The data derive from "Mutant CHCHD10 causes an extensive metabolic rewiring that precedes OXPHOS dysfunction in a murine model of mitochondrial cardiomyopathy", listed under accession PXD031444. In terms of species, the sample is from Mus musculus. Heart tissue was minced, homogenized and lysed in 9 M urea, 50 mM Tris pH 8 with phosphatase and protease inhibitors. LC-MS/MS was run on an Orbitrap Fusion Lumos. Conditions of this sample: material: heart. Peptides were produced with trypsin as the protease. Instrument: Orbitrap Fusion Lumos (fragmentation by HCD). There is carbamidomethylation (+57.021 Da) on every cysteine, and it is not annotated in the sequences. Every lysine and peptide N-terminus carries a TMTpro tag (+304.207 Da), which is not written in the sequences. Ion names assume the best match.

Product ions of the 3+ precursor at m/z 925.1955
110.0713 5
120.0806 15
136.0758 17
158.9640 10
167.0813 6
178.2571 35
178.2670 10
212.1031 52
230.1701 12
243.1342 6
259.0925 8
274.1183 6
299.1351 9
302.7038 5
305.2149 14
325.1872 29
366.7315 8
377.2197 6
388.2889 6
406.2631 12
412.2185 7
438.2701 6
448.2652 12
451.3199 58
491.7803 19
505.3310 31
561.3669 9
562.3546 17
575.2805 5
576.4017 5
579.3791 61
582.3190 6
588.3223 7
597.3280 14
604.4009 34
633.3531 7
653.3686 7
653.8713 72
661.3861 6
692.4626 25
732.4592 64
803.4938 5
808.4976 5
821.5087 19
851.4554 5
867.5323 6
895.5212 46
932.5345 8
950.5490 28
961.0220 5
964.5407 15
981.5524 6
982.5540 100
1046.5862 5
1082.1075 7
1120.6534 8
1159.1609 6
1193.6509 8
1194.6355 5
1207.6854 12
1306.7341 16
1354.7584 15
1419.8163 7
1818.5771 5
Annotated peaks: 120.0806 (imm F); 136.0758 (imm Y); 212.1031 (int(PN)); 243.1342 (int(IE)); 259.0925 (int(EE)); 299.1351 (int(SPN)); 305.2149 (cleaved tag); 325.1872 (int(PNL)); 406.2631 (b1); 412.2185 (int(SPNL)); 438.2701 (int(PNLI)); 451.3199 (y1); 505.3310 (b2); 561.3669 (y2-H2O); 562.3546 (y2-NH3); 576.4017 (a3); 579.3791 (y2); 604.4009 (b3); 692.4626 (y3); 732.4592 (b4); 803.4938 (y4-H2O); 821.5087 (y4); 867.5323 (a5); 895.5212 (b5); 932.5345 (y5-H2O); 950.5490 (y5); 964.5407 (b6-H2O); 982.5540 (b6); 1120.6534 (y7); 1193.6509 (b8); 1207.6854 (y8); 1306.7341 (b9); 1354.7584 (y9); 1419.8163 (b10)
Peptide: TVVQYSPNLIFSGIEEIQK
Reliability: 0.99
Chemical formula: C115[13C]14H207N25[15N]4O37; Monoisotopic mass: 2772.5559 Da; Error: +3.2 ppm; Explained intensity: 71%; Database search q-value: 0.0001; Protein: Integrin alpha-1 (Itga1, Q3V3R4)